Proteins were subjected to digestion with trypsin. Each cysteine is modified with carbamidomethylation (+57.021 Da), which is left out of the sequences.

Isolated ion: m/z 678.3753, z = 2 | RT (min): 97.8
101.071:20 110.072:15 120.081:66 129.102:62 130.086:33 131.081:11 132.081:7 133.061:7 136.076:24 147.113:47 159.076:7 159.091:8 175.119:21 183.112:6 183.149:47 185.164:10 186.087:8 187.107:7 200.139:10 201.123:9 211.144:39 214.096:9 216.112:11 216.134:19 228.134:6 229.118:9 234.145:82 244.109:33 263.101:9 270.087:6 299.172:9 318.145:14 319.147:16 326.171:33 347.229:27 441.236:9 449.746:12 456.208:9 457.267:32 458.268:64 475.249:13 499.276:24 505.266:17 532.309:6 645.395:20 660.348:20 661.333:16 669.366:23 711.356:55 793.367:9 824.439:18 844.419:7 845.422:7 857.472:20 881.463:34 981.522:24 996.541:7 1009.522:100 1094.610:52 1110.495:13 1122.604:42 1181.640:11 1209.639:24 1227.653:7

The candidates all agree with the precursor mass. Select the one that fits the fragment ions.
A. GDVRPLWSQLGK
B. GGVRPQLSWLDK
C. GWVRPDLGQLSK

C, GWVRPDLGQLSK. The counts of b and y ions that match are 4 for A, 4 for B and 16 for C.

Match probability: 0.99
Marked peaks: 147.113 -> y(1) | 234.145 -> y(2) | 347.229 -> y(3) | 532.309 -> y(5) | 645.395 -> y(6) | 857.472 -> y(8) | 244.109 -> b(2) | 499.276 -> b(4) | 711.356 -> b(6) | 824.439 -> b(7) | 881.463 -> b(8) | 441.236 -> b(8)++ | 1009.522 -> b(9) | 505.266 -> b(9)++ | 1122.604 -> b(10) | 1209.639 -> b(11) | 129.102 -> y(1)-H2O | 130.086 -> y(1)-NH3 | 216.134 -> y(2)-H2O | 996.541 -> y(9)-NH3 | 216.112 -> a(2) | 981.522 -> a(9) | 1094.610 -> a(10) | 1181.640 -> a(11) | 669.366 -> p-H2O++ | 183.112 -> internal LS-H2O | 186.087 -> internal GQ | 201.123 -> internal LS | 229.118 -> internal DL | 299.172 -> internal LGQ | 326.171 -> internal PDL | 101.071 -> immonium Q | 159.091 -> immonium W